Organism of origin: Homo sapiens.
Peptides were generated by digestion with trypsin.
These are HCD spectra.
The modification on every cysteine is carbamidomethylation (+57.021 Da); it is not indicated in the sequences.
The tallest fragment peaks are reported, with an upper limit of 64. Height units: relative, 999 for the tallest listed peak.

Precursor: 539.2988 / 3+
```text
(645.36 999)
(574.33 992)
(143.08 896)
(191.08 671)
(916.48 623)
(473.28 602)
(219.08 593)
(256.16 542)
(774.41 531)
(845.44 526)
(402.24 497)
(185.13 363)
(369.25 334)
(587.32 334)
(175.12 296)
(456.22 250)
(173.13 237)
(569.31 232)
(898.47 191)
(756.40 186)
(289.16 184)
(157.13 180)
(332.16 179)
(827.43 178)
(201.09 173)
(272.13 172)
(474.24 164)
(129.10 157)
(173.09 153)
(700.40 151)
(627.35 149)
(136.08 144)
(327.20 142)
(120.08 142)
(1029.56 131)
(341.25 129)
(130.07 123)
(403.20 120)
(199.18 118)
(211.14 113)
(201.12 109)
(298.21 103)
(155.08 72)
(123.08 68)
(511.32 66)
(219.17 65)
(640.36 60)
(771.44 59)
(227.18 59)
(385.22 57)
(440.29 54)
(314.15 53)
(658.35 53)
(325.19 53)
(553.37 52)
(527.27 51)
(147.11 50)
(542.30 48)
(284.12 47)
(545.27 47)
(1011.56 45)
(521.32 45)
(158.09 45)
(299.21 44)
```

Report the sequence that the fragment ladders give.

In neutral form, the 3+ precursor at m/z 539.2988 has a mass of 1614.875 Da.

y series (read from the C-terminus; start 19.018, water plus a proton):
y1 175.12: +156.10 = R
y2 289.16: +114.04 = N
y3 402.24: +113.08 = L/I
y4 473.28: +71.04 = A
y5 574.33: +101.05 = T
y6 645.36: +71.03 = A
y7 774.41: +129.05 = a gap consistent with E
y8 845.44: +71.03 = A
y9 916.48: +71.04 = A
y10 1029.56: +113.08 = L/I
Delta mass, final y ion to intact peptide (MH+): 586.32 = a stretch that the mass alone does not identify

With a proton (1.007) as the starting point, the b ladder from the N-terminus reads:
b2 219.08: +218.07 = possibly A + M(+15.99), or M + S
b3 332.16: +113.08 = L/I
b4 403.20: +71.04 = A
b5 474.24: +71.04 = A
b6 587.32: +113.08 = L/I
b7 700.40: +113.08 = L/I
b8 771.44: +71.04 = A

So far the sequence reads [gap 218.07]LAALLAA[gap 129.05]ATALNR, with masses in place of the unread parts. Any L could be I.

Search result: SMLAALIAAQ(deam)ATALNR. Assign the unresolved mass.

SM accounts for the 218.07 gap (calc. 218.073).
Q(deam) accounts for the 129.05 gap (calc. 129.043).
The whole peptide comes to 1614.876 Da, against 1614.875 measured.

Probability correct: 0.99
Ion assignments: 645.36 (y6); 574.33 (y5); 143.08 (int AA); 191.08 (a2); 916.48 (y9); 473.28 (y4); 219.08 (b2); 256.16 (int LAA); 774.41 (y7); 845.44 (y8); 402.24 (y3); 185.13 (int LA); 369.25 (int LAAL); 587.32 (b6); 175.12 (y1); 456.22 (b5-H2O); 569.31 (b6-H2O); 898.47 (y9-H2O); 756.40 (y7-H2O); 289.16 (y2); 157.13 (int LA-CO); 332.16 (b3); 827.43 (y8-H2O); 201.09 (int AQ(deam)); 474.24 (b5); 173.09 (int AT); 700.40 (b7); 627.35 (y6-H2O); 1029.56 (y10); 403.20 (b4); 199.18 (int LI-CO); 298.21 (int ALI); 155.08 (int AT-H2O); 771.44 (b8); 227.18 (int LI); 385.22 (y3-NH3); 314.15 (b3-H2O); 1011.56 (y10-H2O); 158.09 (y1-NH3)